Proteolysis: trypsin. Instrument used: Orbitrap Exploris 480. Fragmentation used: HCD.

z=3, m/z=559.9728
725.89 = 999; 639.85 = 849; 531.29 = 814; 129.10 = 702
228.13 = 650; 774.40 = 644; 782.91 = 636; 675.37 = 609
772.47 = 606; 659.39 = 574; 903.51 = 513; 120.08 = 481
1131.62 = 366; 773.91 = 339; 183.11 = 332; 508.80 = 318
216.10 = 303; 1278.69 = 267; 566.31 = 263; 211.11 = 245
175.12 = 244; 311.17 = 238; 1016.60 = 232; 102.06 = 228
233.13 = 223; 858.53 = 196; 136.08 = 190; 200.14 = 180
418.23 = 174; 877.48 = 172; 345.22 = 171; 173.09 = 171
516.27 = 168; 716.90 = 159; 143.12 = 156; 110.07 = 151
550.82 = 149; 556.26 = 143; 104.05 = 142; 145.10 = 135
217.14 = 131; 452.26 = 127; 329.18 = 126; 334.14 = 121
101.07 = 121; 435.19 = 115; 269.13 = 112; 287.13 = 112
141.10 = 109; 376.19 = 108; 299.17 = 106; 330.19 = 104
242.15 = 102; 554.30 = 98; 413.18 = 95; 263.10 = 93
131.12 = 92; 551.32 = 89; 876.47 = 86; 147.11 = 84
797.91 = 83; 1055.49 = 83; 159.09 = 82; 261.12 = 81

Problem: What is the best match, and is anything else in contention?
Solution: {"INTAFDLMLKGEGIR": 0.99}

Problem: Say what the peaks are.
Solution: 102.06 -> immonium E | 104.05 -> immonium M | 120.08 -> immonium F | 145.10 -> int. TA-CO | 173.09 -> int. TA | 175.12 -> y1 | 200.14 -> a2 | 211.11 -> b2-NH3 | 216.10 -> int. NT | 228.13 -> b2 | 263.10 -> int. FD | 269.13 -> int. NTA-H2O | 287.13 -> int. NTA | 311.17 -> b3-H2O | 329.18 -> b3 | 330.19 -> y6^2+ | 334.14 -> int. AFD | 345.22 -> y3 | 376.19 -> int. FDL | 435.19 -> int. TAFD | 452.26 -> y8^2+ | 508.80 -> y9^2+ | 531.29 -> y5 | 554.30 -> p-NH3^3+ | 566.31 -> y10^2+ | 639.85 -> y11^2+ | 659.39 -> y6 | 675.37 -> y12^2+ | 725.89 -> y13^2+ | 772.47 -> y7 | 773.91 -> y14-H2O^2+ | 774.40 -> y14-NH3^2+ | 782.91 -> y14^2+ | 903.51 -> y8 | 1016.60 -> y9 | 1131.62 -> y10 | 1278.69 -> y11